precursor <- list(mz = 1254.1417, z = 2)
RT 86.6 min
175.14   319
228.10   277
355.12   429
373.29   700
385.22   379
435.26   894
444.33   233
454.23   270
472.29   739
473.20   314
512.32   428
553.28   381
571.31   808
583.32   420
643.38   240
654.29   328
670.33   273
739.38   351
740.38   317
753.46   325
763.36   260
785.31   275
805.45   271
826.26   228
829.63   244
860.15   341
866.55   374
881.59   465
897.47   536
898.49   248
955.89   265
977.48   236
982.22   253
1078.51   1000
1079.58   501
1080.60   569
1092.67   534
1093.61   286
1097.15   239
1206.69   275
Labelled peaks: {"b6": 571.31, "b5": 472.29, "b4": 373.29, "b10-H2O": 897.47, "y10": 1092.67, "b4-H2O": 355.12, "y4": 512.32, "y5": 583.32, "b6-H2O": 553.28, "y8": 866.55, "b8-H2O": 739.38, "y6": 654.29, "y7": 753.46, "y1": 175.14, "b5 13C": 473.20, "y10 13C": 1093.61, "y2-H2O": 228.10, "y11": 1206.69, "b7": 670.33, "b5-H2O": 454.23, "b10-H2O 13C": 898.49, "y9-H2O": 977.48, "a5": 444.33}
Call: DASVVVVSSAISADNPEIVAAHEAR (almost certain, 99%)
Calculated mass: 2506.2663 Da
Precursor error: +1.0 ppm
Matched intensity: 57%
Measured neutral mass: 2506.269 Da
Order not shown by the fragments: D1-V4, S8-D14, P16-E17, H22-A24

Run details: The proteins had been digested by trypsin. Peptides were fragmented with HCD and the spectra were recorded on Orbitrap Fusion. Fragment masses are of low resolution, good to about 0.5 m/z.